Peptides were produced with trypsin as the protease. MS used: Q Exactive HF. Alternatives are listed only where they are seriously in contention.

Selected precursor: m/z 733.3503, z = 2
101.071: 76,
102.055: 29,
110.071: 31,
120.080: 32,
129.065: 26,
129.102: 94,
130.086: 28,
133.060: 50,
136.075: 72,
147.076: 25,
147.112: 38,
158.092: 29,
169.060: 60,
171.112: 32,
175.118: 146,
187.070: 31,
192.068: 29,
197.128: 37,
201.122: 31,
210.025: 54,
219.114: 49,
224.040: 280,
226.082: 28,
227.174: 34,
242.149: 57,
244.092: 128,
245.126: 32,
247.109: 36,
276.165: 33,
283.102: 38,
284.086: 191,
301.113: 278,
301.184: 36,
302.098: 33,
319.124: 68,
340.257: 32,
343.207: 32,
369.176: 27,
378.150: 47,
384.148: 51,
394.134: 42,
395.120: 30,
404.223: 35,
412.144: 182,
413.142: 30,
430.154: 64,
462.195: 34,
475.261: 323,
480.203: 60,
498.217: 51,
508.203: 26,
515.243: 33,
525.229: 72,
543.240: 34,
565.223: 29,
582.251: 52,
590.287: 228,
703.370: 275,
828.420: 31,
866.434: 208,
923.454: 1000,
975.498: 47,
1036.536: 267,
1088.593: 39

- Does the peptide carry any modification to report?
  No modifications to list.

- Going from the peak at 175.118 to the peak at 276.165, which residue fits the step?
  They sit 101.047 apart, and that matches threonine (T) (residue mass 101.048).

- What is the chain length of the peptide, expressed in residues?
  A total of 13 residues.

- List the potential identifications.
  EGDQLGYIDAQTR
Conf.: 0.99

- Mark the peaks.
  y1	175.118
y2	276.165
y3	404.223
y4	475.261
y5	590.287
y6	703.370
y7	866.434
y8	923.454
y9	1036.536
b2	187.070
b3	302.098
b4	430.154
b5	543.240
y1-NH3	158.092
b2-H2O	169.060
b3-H2O	284.086
b4-H2O	412.144
b5-H2O	525.229
b6-H2O	582.251
a1	102.055
a5	515.243
int LG	171.112
int QL	242.149
int DQ	244.092
int GDQ	301.113
Imm-Q	101.071
Imm-Y	136.075